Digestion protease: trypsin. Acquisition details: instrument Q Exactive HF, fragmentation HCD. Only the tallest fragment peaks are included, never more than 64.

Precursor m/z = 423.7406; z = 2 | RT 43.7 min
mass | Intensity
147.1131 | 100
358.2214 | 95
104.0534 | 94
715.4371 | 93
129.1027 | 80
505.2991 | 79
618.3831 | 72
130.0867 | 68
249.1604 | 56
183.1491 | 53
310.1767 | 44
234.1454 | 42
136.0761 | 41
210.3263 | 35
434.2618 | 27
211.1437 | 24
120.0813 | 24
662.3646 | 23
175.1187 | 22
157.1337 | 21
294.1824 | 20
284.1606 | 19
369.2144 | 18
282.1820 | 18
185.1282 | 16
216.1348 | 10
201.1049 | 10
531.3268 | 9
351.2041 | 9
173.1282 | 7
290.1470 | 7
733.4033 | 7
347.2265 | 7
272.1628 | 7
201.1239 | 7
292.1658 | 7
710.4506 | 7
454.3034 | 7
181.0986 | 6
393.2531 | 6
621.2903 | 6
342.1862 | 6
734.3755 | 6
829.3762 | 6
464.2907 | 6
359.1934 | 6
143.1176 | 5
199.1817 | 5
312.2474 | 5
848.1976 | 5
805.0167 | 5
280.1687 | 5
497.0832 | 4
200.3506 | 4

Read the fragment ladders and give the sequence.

The precursor m/z of 423.7406 at charge 2+ translates to a neutral mass of 845.467 Da.

In the y series, reading runs from the C-terminus and begins at water plus a proton (19.018):
y1 147.1131: +128.0953 = K
y2 234.1454: +87.0323 = S
y3 347.2265: +113.0811 = L/I
y4 434.2618: +87.0353 = S
y5 505.2991: +71.0373 = A
y6 618.3831: +113.0840 = L/I
y7 715.4371: +97.0540 = P
How far from the last y ion to MH+? 131.04 = M

Calculated mass 845.468 Da; matched peptide MPLASLSK. The mass differences alone cannot distinguish L from I.

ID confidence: secure, 99%
Peak annotations: 104.0534 M immonium, 129.1027 y1-H2O, 130.0867 y1-NH3, 147.1131 y1, 157.1337 internal-LA-CO, 173.1282 internal-SL-CO, 183.1491 internal-PL-CO, 185.1282 internal-LA, 201.1049 a2, 201.1239 internal-SL, 211.1437 internal-PL, 216.1348 y2-H2O, 234.1454 y2, 272.1628 internal-LAS, 282.1820 internal-PLA, 342.1862 b3, 347.2265 y3, 358.2214 y7 2+, 359.1934 internal-ASLS, 369.2144 internal-PLAS, 434.2618 y4, 505.2991 y5, 618.3831 y6, 715.4371 y7